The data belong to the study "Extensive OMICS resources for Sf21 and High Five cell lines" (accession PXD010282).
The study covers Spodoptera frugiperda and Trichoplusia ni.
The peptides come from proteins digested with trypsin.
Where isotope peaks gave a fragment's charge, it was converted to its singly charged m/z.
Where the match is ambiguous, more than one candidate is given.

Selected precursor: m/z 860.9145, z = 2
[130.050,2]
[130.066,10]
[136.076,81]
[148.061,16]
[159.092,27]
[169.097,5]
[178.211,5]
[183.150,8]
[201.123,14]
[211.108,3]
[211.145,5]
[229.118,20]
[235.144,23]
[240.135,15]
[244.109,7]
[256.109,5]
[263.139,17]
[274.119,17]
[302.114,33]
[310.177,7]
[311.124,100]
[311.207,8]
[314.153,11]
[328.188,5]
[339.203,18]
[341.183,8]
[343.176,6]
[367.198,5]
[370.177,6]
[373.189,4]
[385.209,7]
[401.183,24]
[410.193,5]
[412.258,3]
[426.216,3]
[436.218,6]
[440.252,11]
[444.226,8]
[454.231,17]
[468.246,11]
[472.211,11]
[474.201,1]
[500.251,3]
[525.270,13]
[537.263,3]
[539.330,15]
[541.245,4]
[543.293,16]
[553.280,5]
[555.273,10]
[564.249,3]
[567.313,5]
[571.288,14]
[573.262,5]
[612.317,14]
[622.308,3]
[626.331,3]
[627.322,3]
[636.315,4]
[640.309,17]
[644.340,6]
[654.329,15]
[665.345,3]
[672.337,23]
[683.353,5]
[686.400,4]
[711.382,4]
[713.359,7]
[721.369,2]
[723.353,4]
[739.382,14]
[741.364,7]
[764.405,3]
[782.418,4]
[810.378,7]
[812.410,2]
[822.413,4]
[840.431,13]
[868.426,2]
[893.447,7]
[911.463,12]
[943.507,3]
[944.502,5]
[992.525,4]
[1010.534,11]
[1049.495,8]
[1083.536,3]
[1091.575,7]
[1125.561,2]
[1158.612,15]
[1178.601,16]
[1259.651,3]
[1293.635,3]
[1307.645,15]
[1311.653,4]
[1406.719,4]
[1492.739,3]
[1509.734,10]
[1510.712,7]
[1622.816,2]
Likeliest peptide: EVVGWTPAAVN(deam)WVYE
Assignment confidence: confident, 99%
Monoisotopic mass: 1719.8144 Da
Share of listed intensity explained: 65%
Bond coverage: 12 of 14
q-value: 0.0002
Protein: Nucleoside diphosphate kinase (LOC113492544, A0A7E5VC21)
Organism: Trichoplusia ni
Neutral mass: 1719.814 Da
Fragment annotation:
148.061	y1
311.124	y2
410.193	y3
1049.495	y9
229.118	b2
328.188	b3
385.209	b4
571.288	b5
672.337	b6
840.431	b8
911.463	b9
1010.534	b10
1125.561	b11
130.050	y1-H2O
211.108	b2-H2O
310.177	b3-H2O
367.198	b4-H2O
553.280	b5-H2O
654.329	b6-H2O
822.413	b8-H2O
893.447	b9-H2O
992.525	b10-H2O
1293.635	b12-H2O
201.123	a2
543.293	a5
644.340	a6
169.097	int. PA
235.144	int. VY-CO
240.135	int. PAA
244.109	int. GW
263.139	int. VY
274.119	int. N(deam)W-CO
302.114	int. N(deam)W
339.203	int. PAAV
341.183	int. TPAA
343.176	int. VGW
401.183	int. VN(deam)W
444.226	int. VGWT
454.231	int. PAAVN(deam)
500.251	int. VN(deam)WV
564.249	int. N(deam)WVY
640.309	int. PAAVN(deam)W
136.076	immonium Y
159.092	immonium W